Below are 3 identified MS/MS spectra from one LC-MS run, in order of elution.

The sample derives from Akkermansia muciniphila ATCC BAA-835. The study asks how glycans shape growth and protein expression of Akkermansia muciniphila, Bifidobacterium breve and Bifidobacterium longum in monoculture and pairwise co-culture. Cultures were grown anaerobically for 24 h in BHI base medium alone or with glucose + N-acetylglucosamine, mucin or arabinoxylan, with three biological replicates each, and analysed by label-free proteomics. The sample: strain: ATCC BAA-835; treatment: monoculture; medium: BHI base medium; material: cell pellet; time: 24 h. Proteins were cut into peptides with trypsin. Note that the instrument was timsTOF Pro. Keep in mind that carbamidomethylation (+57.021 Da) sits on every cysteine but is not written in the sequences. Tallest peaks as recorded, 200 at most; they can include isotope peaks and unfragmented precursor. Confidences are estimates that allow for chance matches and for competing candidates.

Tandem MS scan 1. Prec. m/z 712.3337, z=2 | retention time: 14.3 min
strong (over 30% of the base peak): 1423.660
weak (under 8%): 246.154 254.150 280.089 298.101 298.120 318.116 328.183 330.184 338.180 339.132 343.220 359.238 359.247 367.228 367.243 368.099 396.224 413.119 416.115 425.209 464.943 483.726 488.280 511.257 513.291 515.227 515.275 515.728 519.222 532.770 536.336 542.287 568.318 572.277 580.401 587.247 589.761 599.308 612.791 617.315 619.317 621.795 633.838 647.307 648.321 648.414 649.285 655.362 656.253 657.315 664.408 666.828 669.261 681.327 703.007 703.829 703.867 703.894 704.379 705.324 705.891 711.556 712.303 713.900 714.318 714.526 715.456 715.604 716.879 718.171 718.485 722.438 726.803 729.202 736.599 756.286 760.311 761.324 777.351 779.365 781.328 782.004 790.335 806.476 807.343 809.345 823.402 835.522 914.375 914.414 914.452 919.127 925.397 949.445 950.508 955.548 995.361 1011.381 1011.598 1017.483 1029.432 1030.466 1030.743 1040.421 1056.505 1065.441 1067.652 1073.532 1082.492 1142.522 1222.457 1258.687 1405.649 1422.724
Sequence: (pyro)-QAVLDHCEELAR 0.90
Assigned peaks:
- y2, 246.15
- a3, 254.15
- y3, 359.24
- y4, 488.28
- y8^2, 515.23
- y8^2 M+1, 515.73
- b10^2, 589.76
- y5-H2O, 599.31
- y10-NH3^2, 612.79
- y5, 617.32
- a6, 619.32
- b6, 647.31
- prec-NH3^2, 703.83
- y6-NH3, 760.31
- y6, 777.35
- b7, 807.34
- y7, 914.41
- y8, 1029.43
- b9, 1065.44
- y9, 1142.52
- prec, 1423.66

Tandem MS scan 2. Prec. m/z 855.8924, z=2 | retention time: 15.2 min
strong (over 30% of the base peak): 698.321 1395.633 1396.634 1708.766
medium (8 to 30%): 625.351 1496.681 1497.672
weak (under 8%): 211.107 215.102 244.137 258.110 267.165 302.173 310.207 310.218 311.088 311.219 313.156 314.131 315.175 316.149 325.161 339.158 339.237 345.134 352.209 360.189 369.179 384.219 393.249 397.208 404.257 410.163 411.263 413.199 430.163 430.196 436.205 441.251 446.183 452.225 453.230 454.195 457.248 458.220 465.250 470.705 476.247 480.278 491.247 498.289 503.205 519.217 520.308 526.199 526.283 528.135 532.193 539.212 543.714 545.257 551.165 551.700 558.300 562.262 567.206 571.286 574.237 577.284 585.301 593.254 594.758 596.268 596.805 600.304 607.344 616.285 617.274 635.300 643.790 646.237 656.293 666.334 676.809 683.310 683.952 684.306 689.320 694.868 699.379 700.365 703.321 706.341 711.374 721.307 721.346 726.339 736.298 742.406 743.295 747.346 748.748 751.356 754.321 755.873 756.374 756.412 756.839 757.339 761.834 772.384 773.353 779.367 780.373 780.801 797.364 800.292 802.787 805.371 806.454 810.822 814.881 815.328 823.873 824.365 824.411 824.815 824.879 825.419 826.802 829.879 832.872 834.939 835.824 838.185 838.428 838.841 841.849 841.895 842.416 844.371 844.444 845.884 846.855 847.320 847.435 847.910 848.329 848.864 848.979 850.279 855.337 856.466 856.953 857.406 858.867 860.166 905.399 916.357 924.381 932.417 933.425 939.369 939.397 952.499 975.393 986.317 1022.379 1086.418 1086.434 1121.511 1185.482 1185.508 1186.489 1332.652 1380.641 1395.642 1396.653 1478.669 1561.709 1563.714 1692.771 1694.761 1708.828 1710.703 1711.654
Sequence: DVTPLVM(ox)CPTEYNR 0.99
Assigned peaks:
- b2, 215.10
- b3, 316.15
- b4, 413.20
- y3, 452.23
- internal PLVM(ox), 457.25
- a5, 498.29
- b5, 526.28
- y8^2, 543.71
- y9^2, 593.25
- b6-H2O, 607.34
- internal PLVM(ox)C, 617.27
- b6, 625.35
- y11-H2O^2, 689.32
- y11^2, 698.32
- b7, 772.38
- y6, 779.37
- y6 M+1, 780.37
- b8, 932.42
- b8 M+1, 933.43
- y7, 939.40
- y8, 1086.43
- y9, 1185.48
- y11, 1395.64
- y11 M+1, 1396.65
- y12-H2O, 1478.67
- y12, 1496.68
- y12 M+1, 1497.67

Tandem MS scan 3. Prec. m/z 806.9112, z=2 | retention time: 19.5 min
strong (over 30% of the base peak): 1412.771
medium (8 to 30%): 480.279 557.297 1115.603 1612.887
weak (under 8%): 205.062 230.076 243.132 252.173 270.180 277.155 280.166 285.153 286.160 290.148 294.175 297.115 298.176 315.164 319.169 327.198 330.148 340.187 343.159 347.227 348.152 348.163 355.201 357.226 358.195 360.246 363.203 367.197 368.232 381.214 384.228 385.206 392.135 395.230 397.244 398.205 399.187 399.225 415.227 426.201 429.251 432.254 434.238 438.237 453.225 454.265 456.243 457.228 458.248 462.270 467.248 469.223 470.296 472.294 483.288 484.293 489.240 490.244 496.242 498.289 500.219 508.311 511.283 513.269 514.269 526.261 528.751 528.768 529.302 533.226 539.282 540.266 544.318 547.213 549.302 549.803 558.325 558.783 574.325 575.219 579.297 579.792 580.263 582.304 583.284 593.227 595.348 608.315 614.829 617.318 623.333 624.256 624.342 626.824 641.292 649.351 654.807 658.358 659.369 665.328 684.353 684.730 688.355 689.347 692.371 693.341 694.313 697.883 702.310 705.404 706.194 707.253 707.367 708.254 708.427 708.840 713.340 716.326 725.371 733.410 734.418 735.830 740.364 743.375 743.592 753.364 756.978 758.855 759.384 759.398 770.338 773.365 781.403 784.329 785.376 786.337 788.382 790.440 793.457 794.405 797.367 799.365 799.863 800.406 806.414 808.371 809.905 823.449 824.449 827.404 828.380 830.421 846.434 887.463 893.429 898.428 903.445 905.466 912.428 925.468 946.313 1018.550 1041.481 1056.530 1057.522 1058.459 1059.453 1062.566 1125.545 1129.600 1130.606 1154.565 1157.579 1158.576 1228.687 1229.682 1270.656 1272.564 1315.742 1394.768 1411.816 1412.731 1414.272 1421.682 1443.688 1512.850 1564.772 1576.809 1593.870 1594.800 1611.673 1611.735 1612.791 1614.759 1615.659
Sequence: DNILTPEAAAELAER 0.90
Assigned peaks:
- b2, 230.08
- a3, 315.16
- b3, 343.16
- b4-H2O, 438.24
- b4, 456.24
- y10^2, 528.77
- b5-H2O, 539.28
- b5-NH3, 540.27
- b5, 557.30
- y11^2, 579.30
- y5, 617.32
- y12-H2O^2, 626.82
- y6, 688.36
- y13^2, 692.37
- y7, 759.40
- b9, 925.47
- y10, 1056.53
- b11, 1125.55
- y11, 1157.58
- y11 M+1, 1158.58
- y12, 1270.66
- b14-NH3, 1421.68
Apparently also in the isolation window: TVPSLPLNGTTVIGSR, charge 2, m/z 806.45; its peaks: b3 298.18, y3 319.17, b4 385.21, y4 432.25, b5 498.29, b7 708.43, y8 790.44